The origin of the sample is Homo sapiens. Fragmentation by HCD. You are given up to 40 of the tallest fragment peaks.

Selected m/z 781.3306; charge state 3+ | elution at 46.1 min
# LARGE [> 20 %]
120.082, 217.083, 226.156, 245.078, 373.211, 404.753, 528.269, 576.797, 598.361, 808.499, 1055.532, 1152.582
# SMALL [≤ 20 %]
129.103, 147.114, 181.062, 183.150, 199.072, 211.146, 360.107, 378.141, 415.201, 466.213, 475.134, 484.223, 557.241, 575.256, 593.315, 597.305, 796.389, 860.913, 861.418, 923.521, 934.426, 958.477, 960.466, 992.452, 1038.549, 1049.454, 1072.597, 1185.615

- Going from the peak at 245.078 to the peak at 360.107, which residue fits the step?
  For a gap of 115.029, the match is aspartate (D), with residue mass 115.027.

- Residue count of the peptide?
  It has 20 residues.

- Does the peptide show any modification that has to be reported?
  Yes (oxidation on M5).

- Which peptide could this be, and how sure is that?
  1. DEDDM(ox)EGDSFFDDPIPKPEK (0.99)

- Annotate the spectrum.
  598.361 (y(5)) | 373.211 (y(3)) | 808.499 (y(7)) | 217.083 (a(2)) | 120.082 (imm. F) | 245.078 (b(2)) | 226.156 (internal-PK) | 404.753 (y(7) 2+) | 1038.549 (y(9)) | 1049.454 (y(18) 2+) | 1185.615 (y(10)) | 861.418 (y(15) 2+ iso1) | 796.389 (y(14) 2+) | 923.521 (y(8)) | 183.150 (internal-PI-CO) | 475.134 (b(4)) | 860.913 (y(15) 2+) | 360.107 (b(3)) | 129.103 (y(1)-H2O) | 934.426 (y(16) 2+) | 147.114 (y(1)) | 593.315 (y(10) 2+) | 211.146 (internal-PI)

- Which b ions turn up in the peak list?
  b2, b3 and b4.

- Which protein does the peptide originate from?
  Centrosomal protein 43 (CEP43, O95684), residues 246 to 265.

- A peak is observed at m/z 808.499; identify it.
  m/z 808.499 is y(7): the last 7 residues (PIPKPEK), charge 1+.

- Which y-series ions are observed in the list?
  y1, y3, y5, y7, y8, y9, y10, y14, y15, y16 and y18.